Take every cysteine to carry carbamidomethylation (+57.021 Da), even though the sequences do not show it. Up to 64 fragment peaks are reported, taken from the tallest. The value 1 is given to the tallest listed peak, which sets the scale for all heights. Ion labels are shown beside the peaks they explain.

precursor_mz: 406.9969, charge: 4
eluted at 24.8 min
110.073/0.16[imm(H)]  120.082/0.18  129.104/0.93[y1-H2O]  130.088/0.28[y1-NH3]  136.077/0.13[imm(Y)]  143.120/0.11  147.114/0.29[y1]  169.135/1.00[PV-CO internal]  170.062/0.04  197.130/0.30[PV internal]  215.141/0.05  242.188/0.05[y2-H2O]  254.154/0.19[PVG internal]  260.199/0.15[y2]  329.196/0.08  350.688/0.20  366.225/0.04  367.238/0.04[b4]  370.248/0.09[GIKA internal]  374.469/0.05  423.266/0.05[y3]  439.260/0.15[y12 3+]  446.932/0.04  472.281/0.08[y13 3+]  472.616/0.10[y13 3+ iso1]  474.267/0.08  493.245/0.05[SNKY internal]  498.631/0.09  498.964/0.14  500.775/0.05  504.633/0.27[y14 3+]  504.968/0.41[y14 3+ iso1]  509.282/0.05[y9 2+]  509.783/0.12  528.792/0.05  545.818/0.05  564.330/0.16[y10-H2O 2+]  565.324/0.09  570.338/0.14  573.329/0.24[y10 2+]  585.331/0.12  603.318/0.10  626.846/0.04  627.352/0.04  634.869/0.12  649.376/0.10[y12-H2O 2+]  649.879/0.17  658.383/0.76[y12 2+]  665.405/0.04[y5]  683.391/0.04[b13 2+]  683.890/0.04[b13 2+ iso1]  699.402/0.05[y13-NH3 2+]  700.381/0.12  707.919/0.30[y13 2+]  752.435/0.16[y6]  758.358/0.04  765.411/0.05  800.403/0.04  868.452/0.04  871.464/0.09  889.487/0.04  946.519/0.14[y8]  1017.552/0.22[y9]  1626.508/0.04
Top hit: IPVGIKAGHSNKYLK
Confidence: 99%
PTMs: none
Matched intensity: 72%
Organism: Homo sapiens
Neutral mass: 1623.958 Da
Order not fixed by the main ion series: G8-H9, N11-K12

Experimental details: Sample origin: Homo sapiens. The proteins underwent trypsin digestion. Peptides were fragmented with HCD.